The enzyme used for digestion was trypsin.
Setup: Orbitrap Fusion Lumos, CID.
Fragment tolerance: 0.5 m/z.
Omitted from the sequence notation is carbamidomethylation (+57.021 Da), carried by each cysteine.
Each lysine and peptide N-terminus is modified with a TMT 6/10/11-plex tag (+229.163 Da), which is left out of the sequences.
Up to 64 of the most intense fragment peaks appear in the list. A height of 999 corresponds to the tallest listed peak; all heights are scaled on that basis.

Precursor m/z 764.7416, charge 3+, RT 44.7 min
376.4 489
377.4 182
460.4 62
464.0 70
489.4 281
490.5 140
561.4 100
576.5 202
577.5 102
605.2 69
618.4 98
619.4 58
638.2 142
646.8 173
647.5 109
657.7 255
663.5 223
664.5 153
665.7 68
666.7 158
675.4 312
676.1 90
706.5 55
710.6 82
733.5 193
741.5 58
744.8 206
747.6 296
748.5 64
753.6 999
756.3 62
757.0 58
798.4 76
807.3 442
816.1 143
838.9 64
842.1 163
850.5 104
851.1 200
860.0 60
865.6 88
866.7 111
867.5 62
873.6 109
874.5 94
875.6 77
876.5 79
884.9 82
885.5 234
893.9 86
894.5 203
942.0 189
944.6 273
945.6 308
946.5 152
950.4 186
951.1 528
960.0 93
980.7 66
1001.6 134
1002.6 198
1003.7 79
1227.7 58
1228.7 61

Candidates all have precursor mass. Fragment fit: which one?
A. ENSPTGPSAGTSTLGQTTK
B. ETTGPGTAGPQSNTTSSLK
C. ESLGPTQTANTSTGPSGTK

Answer: B, ETTGPGTAGPQSNTTSSLK. b and y ions with a match: 8 for A, 15 for B and 7 for C.

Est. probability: 0.99
Annotation:
y1	376.4
y2	489.4
b8	944.6
b12^2	657.7
y4	663.5
y3	576.5
y10^2	646.8
b9	1001.6
y16^2	866.7
b7	873.6
y3 M+1	577.5
b3	561.4
b4	618.4
y6	865.6
y12^2	710.6
b2	460.4